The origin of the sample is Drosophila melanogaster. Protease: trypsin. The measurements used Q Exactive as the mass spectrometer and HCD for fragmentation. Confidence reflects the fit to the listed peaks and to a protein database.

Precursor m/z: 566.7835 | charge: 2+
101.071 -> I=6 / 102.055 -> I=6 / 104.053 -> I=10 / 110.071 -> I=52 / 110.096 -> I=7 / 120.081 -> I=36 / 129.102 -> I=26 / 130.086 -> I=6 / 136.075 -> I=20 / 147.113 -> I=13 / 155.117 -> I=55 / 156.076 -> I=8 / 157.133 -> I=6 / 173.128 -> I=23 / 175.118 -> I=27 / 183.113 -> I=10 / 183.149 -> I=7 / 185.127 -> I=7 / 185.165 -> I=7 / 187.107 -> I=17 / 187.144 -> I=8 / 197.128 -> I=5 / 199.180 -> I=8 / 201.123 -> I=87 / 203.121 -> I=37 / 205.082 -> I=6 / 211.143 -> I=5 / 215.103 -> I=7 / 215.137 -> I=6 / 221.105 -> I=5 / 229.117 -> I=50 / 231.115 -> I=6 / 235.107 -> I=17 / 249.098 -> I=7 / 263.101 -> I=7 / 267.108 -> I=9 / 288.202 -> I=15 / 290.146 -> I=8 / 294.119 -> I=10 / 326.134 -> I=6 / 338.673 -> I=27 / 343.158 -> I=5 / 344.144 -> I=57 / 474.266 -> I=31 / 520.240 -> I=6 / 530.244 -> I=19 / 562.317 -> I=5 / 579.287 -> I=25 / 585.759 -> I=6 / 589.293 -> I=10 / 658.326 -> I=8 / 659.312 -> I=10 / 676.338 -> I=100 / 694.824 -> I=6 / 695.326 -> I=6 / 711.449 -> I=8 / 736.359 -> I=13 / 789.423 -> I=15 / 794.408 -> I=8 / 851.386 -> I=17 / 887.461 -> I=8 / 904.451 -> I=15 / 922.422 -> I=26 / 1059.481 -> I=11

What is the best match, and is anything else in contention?
DLDLPPYGSR
Confidence: very strong, 99%
Also possible: none close

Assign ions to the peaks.
136.075 Y immonium, 175.118 y1, 183.149 LP-28 internal, 201.123 a2, 211.143 LP internal, 229.117 b2, 290.146 y5(2+), 326.134 b3-18, 338.673 y6(2+), 344.144 b3, 579.287 y5, 658.326 y6-18, 659.312 y6-17, 676.338 y6, 789.423 y7, 904.451 y8

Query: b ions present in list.
b2 and b3.